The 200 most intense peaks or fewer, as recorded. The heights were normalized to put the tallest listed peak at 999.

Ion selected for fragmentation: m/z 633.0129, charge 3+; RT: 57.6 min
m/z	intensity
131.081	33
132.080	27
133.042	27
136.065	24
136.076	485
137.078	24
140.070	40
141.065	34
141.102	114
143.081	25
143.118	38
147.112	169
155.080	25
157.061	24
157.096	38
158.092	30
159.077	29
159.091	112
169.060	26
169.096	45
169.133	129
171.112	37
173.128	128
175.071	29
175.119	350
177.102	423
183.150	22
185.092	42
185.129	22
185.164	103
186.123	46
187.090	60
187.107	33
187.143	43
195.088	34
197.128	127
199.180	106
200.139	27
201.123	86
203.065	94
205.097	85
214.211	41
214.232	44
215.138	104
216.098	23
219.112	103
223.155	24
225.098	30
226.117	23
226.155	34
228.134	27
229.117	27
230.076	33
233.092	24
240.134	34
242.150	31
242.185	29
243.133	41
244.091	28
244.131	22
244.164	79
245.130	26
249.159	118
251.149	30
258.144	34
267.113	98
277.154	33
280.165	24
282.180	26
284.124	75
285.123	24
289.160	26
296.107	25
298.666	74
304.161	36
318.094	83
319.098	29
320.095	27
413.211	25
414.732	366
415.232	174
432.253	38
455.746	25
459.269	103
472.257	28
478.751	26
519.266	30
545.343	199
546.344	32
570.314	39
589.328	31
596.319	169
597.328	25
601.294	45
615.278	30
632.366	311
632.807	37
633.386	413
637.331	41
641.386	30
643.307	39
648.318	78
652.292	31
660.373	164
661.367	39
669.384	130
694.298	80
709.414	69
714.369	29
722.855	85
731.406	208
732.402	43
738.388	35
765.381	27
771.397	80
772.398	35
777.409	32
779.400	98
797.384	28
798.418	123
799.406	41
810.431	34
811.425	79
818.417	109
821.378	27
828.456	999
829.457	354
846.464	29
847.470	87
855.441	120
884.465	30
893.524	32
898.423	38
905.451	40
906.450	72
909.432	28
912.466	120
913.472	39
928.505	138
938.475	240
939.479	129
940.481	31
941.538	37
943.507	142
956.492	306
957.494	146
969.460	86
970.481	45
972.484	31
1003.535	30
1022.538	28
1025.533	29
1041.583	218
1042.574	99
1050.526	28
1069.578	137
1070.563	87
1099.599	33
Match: WRLNVEGTLPADLKER (very high, 99%)
Modified residues: none; Backbone bonds with an ion: 12 of 15; Order taken from the database: W1-N4
Ion assignments:
mz,ion
175.119,y_1
304.161,y_2
432.253,y_3
545.343,y_4
660.373,y_5
731.406,y_6
828.456,y_7
414.732,y_7²⁺
941.538,y_8
1099.599,y_10
570.314,b_4
669.384,b_5
798.418,b_6
855.441,b_7
956.492,b_8
478.751,b_8²⁺
1069.578,b_9
158.092,y_1-NH3
714.369,y_6-NH3
810.431,y_7-H2O
811.425,y_7-NH3
847.470,y_15-NH3²⁺
938.475,b_8-H2O
641.386,a_5
928.505,a_8
1041.583,a_9
282.180,internal LPA
284.124,internal PAD
159.091,imm(W)
415.232,y_7²⁺ isotope
546.344,y_4 isotope
829.457,y_7 isotope
939.479,b_8-H2O isotope
940.481,b_8-H2O 2nd isotope
957.494,b_8 isotope

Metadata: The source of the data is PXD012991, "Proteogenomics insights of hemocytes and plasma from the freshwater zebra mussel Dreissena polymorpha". The sample comes from Dreissena polymorpha. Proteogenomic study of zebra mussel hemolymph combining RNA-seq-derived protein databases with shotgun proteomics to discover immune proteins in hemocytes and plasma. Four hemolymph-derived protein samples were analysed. The sample was digested using trypsin. What were the spectra measured on? Q Exactive.